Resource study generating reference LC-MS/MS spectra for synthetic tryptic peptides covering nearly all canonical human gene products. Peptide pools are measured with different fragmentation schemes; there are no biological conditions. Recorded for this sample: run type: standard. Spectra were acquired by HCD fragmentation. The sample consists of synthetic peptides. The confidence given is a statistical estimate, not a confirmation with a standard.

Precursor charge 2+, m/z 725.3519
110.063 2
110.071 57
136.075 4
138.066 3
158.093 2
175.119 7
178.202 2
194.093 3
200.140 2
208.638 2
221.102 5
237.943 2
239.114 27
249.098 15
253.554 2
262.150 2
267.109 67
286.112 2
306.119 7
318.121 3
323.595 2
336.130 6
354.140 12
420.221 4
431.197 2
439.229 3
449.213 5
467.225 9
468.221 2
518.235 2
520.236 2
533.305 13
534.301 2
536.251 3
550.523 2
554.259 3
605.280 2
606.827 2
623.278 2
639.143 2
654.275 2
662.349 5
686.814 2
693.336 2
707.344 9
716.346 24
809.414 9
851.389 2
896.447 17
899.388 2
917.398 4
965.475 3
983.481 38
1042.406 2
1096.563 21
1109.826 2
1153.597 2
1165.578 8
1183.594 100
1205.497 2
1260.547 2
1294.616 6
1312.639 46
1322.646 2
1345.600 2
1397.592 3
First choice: HESLSSFELSASR (0.99)
PTMs: none; Formula: C61H96N18O23; Monoisotopic mass: 1448.6896 Da; Share of listed intensity explained: 85%; Precursor neutral mass: 1448.689 Da; Residues the ladder does not order: S10-A11
Ion assignments:
- y1, 175.12
- y2, 262.15
- y4, 420.22
- y5, 533.31
- y6, 662.35
- y7, 809.41
- y8, 896.45
- y9, 983.48
- y10, 1096.56
- y11, 1183.59
- y12, 1312.64
- b2, 267.11
- b3, 354.14
- b4, 467.23
- b5, 554.26
- b8, 917.40
- y1-NH3, 158.09
- y9-H2O, 965.48
- y11-H2O, 1165.58
- y12-H2O, 1294.62
- b2-H2O, 249.10
- b3-H2O, 336.13
- b4-H2O, 449.21
- b5-H2O, 536.25
- b6-H2O, 623.28
- b8-H2O, 899.39
- a2, 239.11
- a4, 439.23
- precursor-H2O++, 716.35
- imm H, 110.07